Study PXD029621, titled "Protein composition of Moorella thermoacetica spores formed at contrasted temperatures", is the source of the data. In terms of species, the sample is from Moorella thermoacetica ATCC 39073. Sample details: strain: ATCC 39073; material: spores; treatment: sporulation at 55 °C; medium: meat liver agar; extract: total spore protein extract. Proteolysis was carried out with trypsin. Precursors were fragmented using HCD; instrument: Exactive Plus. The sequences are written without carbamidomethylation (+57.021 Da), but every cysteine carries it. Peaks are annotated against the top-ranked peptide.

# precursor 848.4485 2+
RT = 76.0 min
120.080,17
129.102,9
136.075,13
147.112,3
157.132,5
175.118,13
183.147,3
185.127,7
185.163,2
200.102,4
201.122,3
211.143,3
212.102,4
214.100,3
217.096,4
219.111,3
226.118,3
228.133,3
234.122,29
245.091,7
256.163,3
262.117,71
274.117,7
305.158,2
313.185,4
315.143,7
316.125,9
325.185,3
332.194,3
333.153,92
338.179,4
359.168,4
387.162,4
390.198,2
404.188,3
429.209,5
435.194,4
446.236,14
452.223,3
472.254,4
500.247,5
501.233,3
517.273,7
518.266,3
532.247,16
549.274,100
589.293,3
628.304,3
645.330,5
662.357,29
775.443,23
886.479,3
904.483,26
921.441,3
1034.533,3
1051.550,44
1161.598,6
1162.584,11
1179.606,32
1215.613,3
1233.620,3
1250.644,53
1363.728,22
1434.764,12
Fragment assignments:
* 120.080 = immonium F
* 136.075 = immonium Y
* 157.132 = int AL-CO
* 175.118 = y1+
* 183.147 = int LP-CO
* 185.127 = int AL
* 200.102 = int AQ
* 211.143 = int LP
* 212.102 = int PN
* 219.111 = int FA
* 234.122 = a2+
* 245.091 = b2-NH3+
* 256.163 = int ALA
* 262.117 = b2+
* 305.158 = a3+
* 313.185 = int LAQ
* 315.143 = b3-H2O+
* 316.125 = b3-NH3+
* 325.185 = int LPN
* 332.194 = int FAL
* 333.153 = b3+
* 338.179 = y2+
* 390.198 = int FEL
* 429.209 = b4-NH3+
* 435.194 = y3-NH3+
* 446.236 = b4+
* 452.223 = y3+
* 500.247 = b5-NH3+
* 517.273 = b5+
* 532.247 = y4-NH3+
* 549.274 = y4+
* 628.304 = b6-NH3+
* 645.330 = b6+
* 662.357 = y5+
* 775.443 = y6+
* 886.479 = y7-H2O+
* 904.483 = y7+
* 921.441 = b8+
* 1051.550 = y8+
* 1161.598 = y9-H2O+
* 1162.584 = y9-NH3+
* 1179.606 = y9+
* 1233.620 = y10-NH3+
* 1250.644 = y10+
* 1363.728 = y11+
* 1434.764 = y12+
Ranked matches:
  NFALAQFELLPNYR 99%
Mass error: +2.6 ppm
Backbone bonds with an ion: 12 of 13
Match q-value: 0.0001